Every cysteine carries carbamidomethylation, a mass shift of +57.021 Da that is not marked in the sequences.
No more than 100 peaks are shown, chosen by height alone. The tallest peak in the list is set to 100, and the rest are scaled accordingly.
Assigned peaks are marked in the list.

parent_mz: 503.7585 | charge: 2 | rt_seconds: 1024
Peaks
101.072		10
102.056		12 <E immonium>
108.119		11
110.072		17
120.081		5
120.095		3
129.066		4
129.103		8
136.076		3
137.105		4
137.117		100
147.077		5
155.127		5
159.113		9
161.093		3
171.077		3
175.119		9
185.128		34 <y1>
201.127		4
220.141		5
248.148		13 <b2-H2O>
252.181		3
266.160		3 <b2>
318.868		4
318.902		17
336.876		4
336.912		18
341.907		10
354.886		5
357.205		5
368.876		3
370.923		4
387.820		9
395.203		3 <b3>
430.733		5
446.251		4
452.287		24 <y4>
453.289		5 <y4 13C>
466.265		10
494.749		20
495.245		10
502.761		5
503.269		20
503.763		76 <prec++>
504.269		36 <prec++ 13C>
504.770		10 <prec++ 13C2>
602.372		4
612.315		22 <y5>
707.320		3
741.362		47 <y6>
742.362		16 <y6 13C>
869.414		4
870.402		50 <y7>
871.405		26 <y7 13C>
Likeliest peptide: K[+8.0142]EECPAVR[+10.0083]
Probability: 99%
Lower-ranked matches: none
Calculated monoisotopic mass: 1005.5032 Da
Error: -0.8 ppm
Protein match: Protein disulfide-isomerase (P4HB, P07237)
Neutral mass: 1005.502 Da
Order taken from the database: P5-V7

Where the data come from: Recorded for this sample: organism: Homo sapiens; hepatitis C virus; strain: Huh7.5; material: cell lysate streptavidin pull-down; extract: biotinylated proteins, streptavidin enrichment, in-gel trypsin digest. Cleaved with trypsin. Instrument: Q Exactive (fragmentation by HCD).